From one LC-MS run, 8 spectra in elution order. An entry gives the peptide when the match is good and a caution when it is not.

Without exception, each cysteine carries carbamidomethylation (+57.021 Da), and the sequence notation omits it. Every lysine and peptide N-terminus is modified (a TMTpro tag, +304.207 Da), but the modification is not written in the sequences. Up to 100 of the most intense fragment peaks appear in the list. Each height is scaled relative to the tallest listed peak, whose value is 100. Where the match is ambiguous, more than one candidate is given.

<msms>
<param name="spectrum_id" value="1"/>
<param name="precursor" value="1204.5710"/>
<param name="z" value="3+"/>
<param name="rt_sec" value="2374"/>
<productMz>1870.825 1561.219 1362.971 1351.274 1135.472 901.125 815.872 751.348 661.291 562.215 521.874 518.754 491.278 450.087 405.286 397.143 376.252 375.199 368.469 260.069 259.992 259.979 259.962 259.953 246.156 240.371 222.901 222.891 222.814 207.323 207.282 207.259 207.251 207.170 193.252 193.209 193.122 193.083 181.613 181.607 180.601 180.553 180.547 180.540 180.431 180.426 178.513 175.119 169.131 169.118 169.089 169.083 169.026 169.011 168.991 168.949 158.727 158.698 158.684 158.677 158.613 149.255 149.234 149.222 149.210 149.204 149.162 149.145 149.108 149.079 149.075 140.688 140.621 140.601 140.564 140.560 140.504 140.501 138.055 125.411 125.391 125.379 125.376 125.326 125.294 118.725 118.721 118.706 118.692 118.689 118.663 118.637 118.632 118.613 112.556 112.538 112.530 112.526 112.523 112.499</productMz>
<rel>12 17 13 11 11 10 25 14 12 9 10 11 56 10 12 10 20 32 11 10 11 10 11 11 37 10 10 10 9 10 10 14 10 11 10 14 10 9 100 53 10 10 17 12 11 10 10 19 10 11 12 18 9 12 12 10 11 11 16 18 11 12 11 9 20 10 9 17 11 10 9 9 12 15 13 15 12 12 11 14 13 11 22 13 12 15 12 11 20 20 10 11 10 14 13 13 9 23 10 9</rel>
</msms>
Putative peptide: ADPAFGLESSGIAGTTSDEPERIEESGNDEAR (prob. 90%)
Molecular formula: C143[13C]7H236N40[15N]2O61
Taxon: Homo sapiens
Precursor neutral mass: 3610.691 Da
What each peak is: 175.119 (y1), 246.156 (y2), 375.199 (y3), 661.291 (y6), 751.348 (y13++), 815.872 (y14++), 1561.219 (y30++), 376.252 (b1), 491.278 (b2)

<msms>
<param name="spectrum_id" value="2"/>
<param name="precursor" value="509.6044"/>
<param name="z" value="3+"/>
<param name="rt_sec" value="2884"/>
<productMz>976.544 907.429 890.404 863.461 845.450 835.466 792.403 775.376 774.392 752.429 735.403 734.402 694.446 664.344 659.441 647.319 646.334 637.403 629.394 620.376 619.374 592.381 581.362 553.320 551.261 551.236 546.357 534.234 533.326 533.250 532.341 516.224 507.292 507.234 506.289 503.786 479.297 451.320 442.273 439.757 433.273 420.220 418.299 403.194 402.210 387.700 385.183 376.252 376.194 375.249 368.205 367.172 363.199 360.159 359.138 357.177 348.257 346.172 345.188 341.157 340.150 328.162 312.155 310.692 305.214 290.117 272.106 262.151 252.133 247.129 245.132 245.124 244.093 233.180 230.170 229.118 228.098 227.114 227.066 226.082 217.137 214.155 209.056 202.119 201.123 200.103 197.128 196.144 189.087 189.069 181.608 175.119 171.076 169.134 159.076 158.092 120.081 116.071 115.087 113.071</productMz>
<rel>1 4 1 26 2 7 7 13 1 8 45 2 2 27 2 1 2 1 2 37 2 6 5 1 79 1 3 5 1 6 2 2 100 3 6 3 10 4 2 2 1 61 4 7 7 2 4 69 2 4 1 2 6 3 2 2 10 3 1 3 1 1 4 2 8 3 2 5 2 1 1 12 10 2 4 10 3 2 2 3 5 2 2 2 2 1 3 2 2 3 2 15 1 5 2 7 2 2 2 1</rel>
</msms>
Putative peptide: AMLDQLMGTSR (prob. 99%)
Molecular formula: C57[13C]7H112N16[15N]2O20S2
Taxon: Homo sapiens
Precursor neutral mass: 1525.791 Da
What each peak is: 175.119 (y1), 262.151 (y2), 363.199 (y3), 420.220 (y4), 551.261 (y5), 664.344 (y6), 792.403 (y7), 907.429 (y8), 376.252 (b1), 507.292 (b2), 620.376 (b3), 735.403 (b4), 863.461 (b5), 976.544 (b6), 158.092 (y1-NH3), 245.124 (y2-NH3), 345.188 (y3-H2O), 346.172 (y3-NH3), 402.210 (y4-H2O), 403.194 (y4-NH3), 533.250 (y5-H2O), 534.234 (y5-NH3), 646.334 (y6-H2O), 647.319 (y6-NH3), 774.392 (y7-H2O), 775.376 (y7-NH3), 387.700 (y7-H2O++), 890.404 (y8-NH3), 845.450 (b5-H2O), 348.257 (a1), 479.297 (a2), 592.381 (a3), 835.466 (a5), 159.076 (internal GT), 171.076 (internal TS-H2O), 189.069 (internal MG), 189.087 (internal TS), 201.123 (internal LD-CO), 217.137 (internal ML-CO), 229.118 (internal LD), 244.093 (internal DQ), 245.132 (internal ML), 272.106 (internal MGT-H2O), 290.117 (internal MGT), 357.177 (internal LDQ), 360.159 (internal MLD), 305.214 (cleaved tag)

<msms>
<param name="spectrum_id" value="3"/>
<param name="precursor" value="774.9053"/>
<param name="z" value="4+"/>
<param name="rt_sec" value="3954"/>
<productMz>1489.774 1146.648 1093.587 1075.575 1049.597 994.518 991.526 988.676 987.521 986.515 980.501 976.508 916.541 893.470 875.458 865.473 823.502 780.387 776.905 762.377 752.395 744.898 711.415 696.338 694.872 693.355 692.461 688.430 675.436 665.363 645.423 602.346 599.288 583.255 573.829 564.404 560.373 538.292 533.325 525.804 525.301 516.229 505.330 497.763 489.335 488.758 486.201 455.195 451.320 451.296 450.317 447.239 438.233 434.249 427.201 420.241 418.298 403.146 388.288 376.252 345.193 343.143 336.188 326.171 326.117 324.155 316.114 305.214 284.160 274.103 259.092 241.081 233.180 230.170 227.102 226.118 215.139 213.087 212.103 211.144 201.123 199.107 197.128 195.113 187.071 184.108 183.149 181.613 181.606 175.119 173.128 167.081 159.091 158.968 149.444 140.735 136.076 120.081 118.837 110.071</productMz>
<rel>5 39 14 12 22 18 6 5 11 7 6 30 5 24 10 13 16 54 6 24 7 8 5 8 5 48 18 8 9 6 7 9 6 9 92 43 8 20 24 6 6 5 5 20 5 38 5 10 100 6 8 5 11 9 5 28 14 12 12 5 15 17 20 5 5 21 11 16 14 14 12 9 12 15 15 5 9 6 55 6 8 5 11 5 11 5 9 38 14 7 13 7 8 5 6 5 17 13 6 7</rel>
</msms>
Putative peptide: DLCSITVSGEEIPNMPPEMQLK (prob. 99%)
Molecular formula: C121[13C]14H224N28[15N]4O43S3
Taxon: Homo sapiens
Precursor neutral mass: 3095.592 Da
What each peak is: 451.320 (y1), 564.404 (y2), 692.461 (y3), 823.502 (y4), 1049.597 (y6), 525.301 (y6++), 1146.648 (y7), 573.829 (y7++), 744.898 (y10++), 420.241 (b1), 533.325 (b2), 693.355 (b3), 780.387 (b4), 893.470 (b5), 994.518 (b6), 1093.587 (b7), 675.436 (y3-NH3), 762.377 (b4-H2O), 875.458 (b5-H2O), 976.508 (b6-H2O), 1075.575 (b7-H2O), 505.330 (a2), 665.363 (a3), 752.395 (a4), 865.473 (a5), 173.128 (internal SI-CO), 183.149 (internal IP-CO), 184.108 (internal PN-CO), 187.071 (internal GE), 195.113 (internal PP), 197.128 (internal IT-H2O), 199.107 (internal PE-CO), 201.123 (internal SI), 211.144 (internal IP), 212.103 (internal PN), 215.139 (internal IT), 227.102 (internal PE), 241.081 (internal EE-H2O), 259.092 (internal EE), 274.103 (internal SGE), 316.114 (internal GEE), 324.155 (internal PPE), 343.143 (internal PNM), 403.146 (internal SGEE), 455.195 (internal MPPE), 486.201 (internal PEMQ), 583.255 (internal PPEMQ), 599.288 (internal PEMQL), 696.338 (internal PPEMQL), 305.214 (cleaved tag), 525.804 (y6++ isotope)

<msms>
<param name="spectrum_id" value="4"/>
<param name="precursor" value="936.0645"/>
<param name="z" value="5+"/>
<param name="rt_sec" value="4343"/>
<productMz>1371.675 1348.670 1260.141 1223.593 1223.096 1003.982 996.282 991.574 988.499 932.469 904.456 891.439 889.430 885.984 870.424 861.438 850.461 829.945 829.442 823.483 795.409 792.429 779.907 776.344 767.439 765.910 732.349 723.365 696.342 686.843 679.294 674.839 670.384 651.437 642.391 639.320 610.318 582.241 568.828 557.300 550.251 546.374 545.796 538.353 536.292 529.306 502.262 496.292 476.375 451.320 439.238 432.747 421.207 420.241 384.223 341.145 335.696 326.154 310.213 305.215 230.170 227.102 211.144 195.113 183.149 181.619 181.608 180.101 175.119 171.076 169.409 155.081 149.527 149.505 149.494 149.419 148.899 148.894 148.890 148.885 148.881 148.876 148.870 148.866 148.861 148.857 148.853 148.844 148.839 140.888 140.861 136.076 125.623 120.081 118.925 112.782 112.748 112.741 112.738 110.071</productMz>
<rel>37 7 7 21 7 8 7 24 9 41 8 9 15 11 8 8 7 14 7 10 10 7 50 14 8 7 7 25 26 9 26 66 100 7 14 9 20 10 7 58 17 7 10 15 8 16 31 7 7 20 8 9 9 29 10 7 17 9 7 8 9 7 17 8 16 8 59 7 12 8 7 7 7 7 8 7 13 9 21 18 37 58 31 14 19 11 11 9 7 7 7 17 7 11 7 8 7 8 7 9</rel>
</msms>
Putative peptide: DHLPPPEEEPLVLM[Oxidation]CGPPPMIQYACLPNLDHVGHPTER (prob. 75%); or DHLPPPEEEPLVLMCGPPPM[Oxidation]IQYACLPNLDHVGHPTER (prob. 20%)
Taxon: Homo sapiens
Precursor neutral mass: 4675.286 Da
What each peak is for the first candidate: 175.119 (y1), 502.262 (y4), 639.320 (y5), 696.342 (y6), 795.409 (y7), 932.469 (y8), 1371.675 (y12), 1003.982 (y17++), 1223.096 (y21++), 420.241 (b1), 557.300 (b2), 670.384 (b3), 335.696 (b3++), 767.439 (b4), 384.223 (b4++), 432.747 (b5++), 545.796 (b7++), 610.318 (b8++), 1348.670 (b9), 674.839 (b9++), 723.365 (b10++), 779.907 (b11++), 829.442 (b12++), 885.984 (b13++), 529.306 (a2), 642.391 (a3), 155.081 (internal GP), 183.149 (internal LP-CO), 195.113 (internal PP), 211.144 (internal LP), 227.102 (internal PE), 310.213 (internal PLV), 326.154 (internal PPM), 421.207 (internal PPPE), 439.238 (internal PPMI), 536.292 (internal PPPMI), 550.251 (internal PPPEE), 582.241 (internal PPEEE), 679.294 (internal PPPEEE), 110.071 (immonium H), 136.076 (immonium Y), 305.215 (cleaved tag), 829.945 (b12++ isotope)

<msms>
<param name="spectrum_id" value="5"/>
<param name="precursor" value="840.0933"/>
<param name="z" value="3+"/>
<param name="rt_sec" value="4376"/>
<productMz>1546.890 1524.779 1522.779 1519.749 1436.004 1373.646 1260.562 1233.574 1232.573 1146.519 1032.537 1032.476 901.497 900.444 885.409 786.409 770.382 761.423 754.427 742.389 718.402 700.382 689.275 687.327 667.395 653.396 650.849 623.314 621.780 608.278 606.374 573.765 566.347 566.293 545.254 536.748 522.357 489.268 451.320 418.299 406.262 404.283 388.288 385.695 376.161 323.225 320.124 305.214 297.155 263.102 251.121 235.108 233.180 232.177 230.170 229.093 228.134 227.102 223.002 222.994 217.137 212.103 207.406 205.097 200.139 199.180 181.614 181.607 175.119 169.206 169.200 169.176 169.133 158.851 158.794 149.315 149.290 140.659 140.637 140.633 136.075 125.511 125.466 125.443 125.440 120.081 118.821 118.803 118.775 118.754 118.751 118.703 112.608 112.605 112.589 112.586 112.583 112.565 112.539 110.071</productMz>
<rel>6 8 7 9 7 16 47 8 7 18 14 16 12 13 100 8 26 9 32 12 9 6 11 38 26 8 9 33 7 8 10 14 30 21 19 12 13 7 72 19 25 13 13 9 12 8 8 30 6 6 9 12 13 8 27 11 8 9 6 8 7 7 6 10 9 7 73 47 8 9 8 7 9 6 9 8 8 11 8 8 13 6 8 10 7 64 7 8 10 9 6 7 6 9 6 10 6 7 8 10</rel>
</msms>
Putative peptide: TCGFDFGGNIIMFSTDK (prob. 99%)
Molecular formula: C100[13C]14H174N22[15N]4O33S2
Taxon: Homo sapiens
Precursor neutral mass: 2517.258 Da
What each peak is: 451.320 (y1), 566.347 (y2), 667.395 (y3), 754.427 (y4), 901.497 (y5), 1032.537 (y6), 406.262 (b1), 566.293 (b2), 623.314 (b3), 770.382 (b4), 885.409 (b5), 1032.476 (b6), 1146.519 (b8), 1260.562 (b9), 1373.646 (b10), 742.389 (a4), 1232.573 (a9), 229.093 (internal GGN), 320.124 (internal GFD), 376.161 (internal FGGN), 120.081 (immonium F), 305.214 (cleaved tag), 1233.574 (a9 isotope)

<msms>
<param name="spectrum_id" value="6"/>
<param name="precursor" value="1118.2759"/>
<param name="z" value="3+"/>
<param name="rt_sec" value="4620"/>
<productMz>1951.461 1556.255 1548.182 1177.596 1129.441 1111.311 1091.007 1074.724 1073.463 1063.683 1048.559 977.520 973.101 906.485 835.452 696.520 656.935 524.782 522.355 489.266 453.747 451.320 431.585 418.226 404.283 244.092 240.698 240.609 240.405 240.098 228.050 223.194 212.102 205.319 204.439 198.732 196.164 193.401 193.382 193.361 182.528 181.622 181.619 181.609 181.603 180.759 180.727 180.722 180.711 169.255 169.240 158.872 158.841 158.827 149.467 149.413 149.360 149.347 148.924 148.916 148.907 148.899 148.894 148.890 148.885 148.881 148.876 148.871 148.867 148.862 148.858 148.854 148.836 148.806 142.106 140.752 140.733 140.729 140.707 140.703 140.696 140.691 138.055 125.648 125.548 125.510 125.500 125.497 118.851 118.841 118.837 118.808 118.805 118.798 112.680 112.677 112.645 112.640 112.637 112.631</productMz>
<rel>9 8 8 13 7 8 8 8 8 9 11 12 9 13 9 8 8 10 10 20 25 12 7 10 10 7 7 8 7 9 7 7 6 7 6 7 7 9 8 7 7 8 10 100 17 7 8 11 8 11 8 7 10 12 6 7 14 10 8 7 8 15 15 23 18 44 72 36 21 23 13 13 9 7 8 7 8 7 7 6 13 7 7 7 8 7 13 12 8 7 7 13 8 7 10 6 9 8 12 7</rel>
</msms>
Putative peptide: VSTDQAAAEQLSLVQAELQTQWEAK (prob. 90%)
Molecular formula: C134[13C]14H240N34[15N]4O49
Taxon: Homo sapiens
Precursor neutral mass: 3351.806 Da
What each peak is: 451.320 (y1), 522.355 (y2), 404.283 (b1), 835.452 (b5), 906.485 (b6), 977.520 (b7), 1048.559 (b8), 1177.596 (b9)

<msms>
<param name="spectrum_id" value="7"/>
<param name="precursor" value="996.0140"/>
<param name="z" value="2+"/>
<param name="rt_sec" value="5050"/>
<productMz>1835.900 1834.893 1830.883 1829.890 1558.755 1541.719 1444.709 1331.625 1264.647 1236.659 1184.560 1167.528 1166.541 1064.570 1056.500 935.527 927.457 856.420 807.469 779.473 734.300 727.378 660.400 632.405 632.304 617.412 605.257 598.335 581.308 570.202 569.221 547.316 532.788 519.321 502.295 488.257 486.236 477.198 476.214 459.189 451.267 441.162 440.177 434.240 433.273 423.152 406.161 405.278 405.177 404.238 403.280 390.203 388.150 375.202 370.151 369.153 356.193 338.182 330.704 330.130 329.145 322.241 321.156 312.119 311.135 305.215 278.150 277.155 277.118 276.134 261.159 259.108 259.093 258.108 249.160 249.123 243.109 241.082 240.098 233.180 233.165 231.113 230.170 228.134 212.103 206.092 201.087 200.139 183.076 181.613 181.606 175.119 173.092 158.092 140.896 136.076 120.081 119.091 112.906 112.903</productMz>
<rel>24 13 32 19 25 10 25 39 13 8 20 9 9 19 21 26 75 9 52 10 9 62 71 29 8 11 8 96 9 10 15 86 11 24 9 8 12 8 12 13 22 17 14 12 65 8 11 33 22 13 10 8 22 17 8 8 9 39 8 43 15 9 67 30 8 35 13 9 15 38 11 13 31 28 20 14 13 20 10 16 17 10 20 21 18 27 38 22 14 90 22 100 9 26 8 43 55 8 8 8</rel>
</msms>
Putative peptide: QNLFQEAEEFLYR (prob. 99%)
Molecular formula: C85[13C]7H136N20[15N]2O27
Taxon: Homo sapiens
Precursor neutral mass: 1990.013 Da
What each peak is: 175.119 (y1), 338.182 (y2), 451.267 (y3), 598.335 (y4), 727.378 (y5), 856.420 (y6), 927.457 (y7), 1056.500 (y8), 1184.560 (y9), 1331.625 (y10), 1444.709 (y11), 1558.755 (y12), 433.273 (b1), 547.316 (b2), 660.400 (b3), 807.469 (b4), 935.527 (b5), 1064.570 (b6), 1264.647 (b8), 158.092 (y1-NH3), 321.156 (y2-NH3), 434.240 (y3-NH3), 581.308 (y4-NH3), 1166.541 (y9-H2O), 1167.528 (y9-NH3), 1541.719 (y12-NH3), 405.278 (a1), 519.321 (a2), 632.405 (a3), 779.473 (a4), 1236.659 (a8), 173.092 (internal EA-CO), 183.076 (internal EA-H2O), 200.139 (internal NL-CO), 201.087 (internal EA), 228.134 (internal NL), 233.165 (internal LF-CO), 240.098 (internal QE-H2O), 241.082 (internal EE-H2O), 249.123 (internal EF-CO), 249.160 (internal LY-CO), 258.108 (internal QE), 259.093 (internal EE), 259.108 (internal EF-H2O), 261.159 (internal LF), 276.134 (internal FQ), 277.118 (internal EF), 277.155 (internal LY), 311.135 (internal QEA-H2O), 312.119 (internal EAE-H2O), 329.145 (internal QEA), 330.130 (internal EAE), 375.202 (internal NLF), 388.150 (internal EEF-H2O), 390.203 (internal EFL), 405.177 (internal FQE), 406.161 (internal EEF), 476.214 (internal FQEA), 477.198 (internal AEEF), 120.081 (immonium F), 136.076 (immonium Y), 305.215 (cleaved tag)

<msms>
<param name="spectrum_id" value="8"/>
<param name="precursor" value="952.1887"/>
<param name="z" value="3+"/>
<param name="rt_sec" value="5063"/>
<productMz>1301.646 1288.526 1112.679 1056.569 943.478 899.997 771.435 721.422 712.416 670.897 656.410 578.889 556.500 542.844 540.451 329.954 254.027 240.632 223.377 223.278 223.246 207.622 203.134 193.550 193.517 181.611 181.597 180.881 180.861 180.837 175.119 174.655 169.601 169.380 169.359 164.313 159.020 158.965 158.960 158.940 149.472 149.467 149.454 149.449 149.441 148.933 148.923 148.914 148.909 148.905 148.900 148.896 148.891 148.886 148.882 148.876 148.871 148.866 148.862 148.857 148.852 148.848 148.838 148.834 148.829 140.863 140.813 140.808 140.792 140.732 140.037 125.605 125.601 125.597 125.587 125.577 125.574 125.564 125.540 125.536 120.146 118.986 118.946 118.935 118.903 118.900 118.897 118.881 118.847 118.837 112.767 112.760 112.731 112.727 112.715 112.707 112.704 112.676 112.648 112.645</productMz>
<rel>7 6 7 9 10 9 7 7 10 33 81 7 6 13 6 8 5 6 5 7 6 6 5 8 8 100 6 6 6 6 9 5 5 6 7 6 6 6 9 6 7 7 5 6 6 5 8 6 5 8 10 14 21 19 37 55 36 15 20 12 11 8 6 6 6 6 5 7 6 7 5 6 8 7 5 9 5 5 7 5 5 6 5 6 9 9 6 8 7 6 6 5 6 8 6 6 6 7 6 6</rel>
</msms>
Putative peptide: LRPSPGSLLDTIEDLGDDPALSLR (prob. 90%)
Molecular formula: C118[13C]7H209N31[15N]2O42
Taxon: Homo sapiens
Precursor neutral mass: 2853.544 Da
What each peak is: 175.119 (y1), 656.410 (y6), 771.435 (y7), 943.478 (y9), 1056.569 (y10), 1112.679 (b8), 670.897 (b10++), 721.422 (b11++), 899.997 (b14++), 712.416 (b11-H2O++)

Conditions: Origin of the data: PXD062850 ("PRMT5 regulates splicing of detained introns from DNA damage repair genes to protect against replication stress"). Species of origin: Homo sapiens. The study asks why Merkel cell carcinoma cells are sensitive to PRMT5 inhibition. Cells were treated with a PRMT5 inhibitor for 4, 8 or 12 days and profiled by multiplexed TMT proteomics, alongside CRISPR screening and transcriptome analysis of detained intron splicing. The sample: material: Merkel cell carcinoma cells. Cleavage enzyme: trypsin. Instrument: Orbitrap Eclipse; fragmentation: HCD.